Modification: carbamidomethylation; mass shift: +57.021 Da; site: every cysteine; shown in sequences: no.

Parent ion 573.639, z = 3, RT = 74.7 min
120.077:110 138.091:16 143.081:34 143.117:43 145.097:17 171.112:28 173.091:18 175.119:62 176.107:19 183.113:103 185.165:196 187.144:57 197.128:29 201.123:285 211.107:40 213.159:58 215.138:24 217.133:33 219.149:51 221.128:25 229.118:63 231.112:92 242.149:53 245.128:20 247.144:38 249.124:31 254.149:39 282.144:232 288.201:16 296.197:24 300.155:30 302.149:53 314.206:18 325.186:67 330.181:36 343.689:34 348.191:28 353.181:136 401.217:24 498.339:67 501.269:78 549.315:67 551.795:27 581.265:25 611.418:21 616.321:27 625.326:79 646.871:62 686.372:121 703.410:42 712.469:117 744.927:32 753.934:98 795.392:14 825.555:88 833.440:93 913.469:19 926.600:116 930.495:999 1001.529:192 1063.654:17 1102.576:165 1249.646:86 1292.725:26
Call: EVAAVFTAPFHNFLR
Confidence in the match: almost certain
Alternatives: n/a
Formula: C82H119N21O20; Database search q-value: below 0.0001; Protein: Nudix hydrolase domain-containing protein (SMACR_02994, A0A8S8ZYE7); Location: 255-269
What each peak is: 175.119 y1 | 288.201 y2 | 549.315 y4 | 686.372 y5 | 343.689 y5^2 | 833.440 y6 | 930.495 y7 | 1001.529 y8 | 501.269 y8^2 | 1102.576 y9 | 551.795 y9^2 | 1249.646 y10 | 625.326 y10^2 | 229.118 b2 | 300.155 b3 | 913.469 y7-17 | 616.321 y10-18^2 | 211.107 b2-18 | 282.144 b3-18 | 353.181 b4-18 | 201.123 a2 | 143.081 int. AA | 143.117 int. VA-28 | 145.097 int. TA-28 | 171.112 int. VA | 173.091 int. TA | 217.133 int. PF-28 | 219.149 int. VF-28 | 221.128 int. FT-28 | 231.112 int. FT-18 | 242.149 int. VAA | 245.128 int. PF | 247.144 int. VF | 249.124 int. FT | 330.181 int. VFT-18 | 348.191 int. VFT
Likely also present: VITLGGDHTITLPLLR (3+), giving 213.159 b2 | 314.206 b3 | 498.339 y4 | 712.469 y6 | 825.555 y7 | 926.600 y8 | 1063.654 y9 | 1292.725 y12

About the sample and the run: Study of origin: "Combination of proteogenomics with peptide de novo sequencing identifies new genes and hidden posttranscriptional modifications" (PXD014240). The sample analysed here came from Sordaria macrospora. Sample conditions: strain: R19027 (wild type); genotype: wild type; genome: PRJNA391581; material: mycelium; time: 7 days; medium: BMM liquid medium; method: trypsin digestion, pH 8. Digestion protease: trypsin.